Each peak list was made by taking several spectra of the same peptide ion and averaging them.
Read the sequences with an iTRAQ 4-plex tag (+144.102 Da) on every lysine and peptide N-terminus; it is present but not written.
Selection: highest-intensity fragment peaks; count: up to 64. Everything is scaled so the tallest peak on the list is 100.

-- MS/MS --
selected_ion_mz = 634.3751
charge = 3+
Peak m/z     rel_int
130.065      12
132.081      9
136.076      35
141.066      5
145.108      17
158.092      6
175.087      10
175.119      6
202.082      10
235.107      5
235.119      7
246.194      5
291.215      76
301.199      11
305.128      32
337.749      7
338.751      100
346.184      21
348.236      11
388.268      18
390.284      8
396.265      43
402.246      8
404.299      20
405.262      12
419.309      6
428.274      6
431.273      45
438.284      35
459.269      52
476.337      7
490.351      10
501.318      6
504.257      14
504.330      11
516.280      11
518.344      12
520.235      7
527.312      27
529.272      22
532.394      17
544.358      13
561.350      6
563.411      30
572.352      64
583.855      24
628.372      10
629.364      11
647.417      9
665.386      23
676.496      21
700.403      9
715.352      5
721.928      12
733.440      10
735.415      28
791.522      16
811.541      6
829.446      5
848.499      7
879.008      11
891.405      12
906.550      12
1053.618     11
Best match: SNLLYIFDDIKK (prob. 99%)
Mods: only the fixed ones | Chemical formula: C81[13C]9H145N18[15N]3O23 | Explained intensity: 61% | Cleavages seen: 10 of 11 | Stretches of unproven order: S1-N2
Fragment annotation:
- imm. Y, 136.076
- cleaved tag, 145.108
- y1, 291.215
- y3²⁺, 338.751
- b2, 346.184
- y4²⁺, 396.265
- a3, 431.273
- b3, 459.269
- int(DIK), 501.318
- y6²⁺, 527.312
- a4, 544.358
- y2, 563.411
- b4, 572.352
- y7²⁺, 583.855
- precursor-H2O³⁺, 628.372
- y8²⁺, 665.386
- y3, 676.496
- y9²⁺, 721.928
- b5, 735.415
- y4, 791.522
- b6, 848.499
- y5, 906.550
- y6, 1053.618

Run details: Species sampled: Plasmodium falciparum. The fragments were produced by HCD.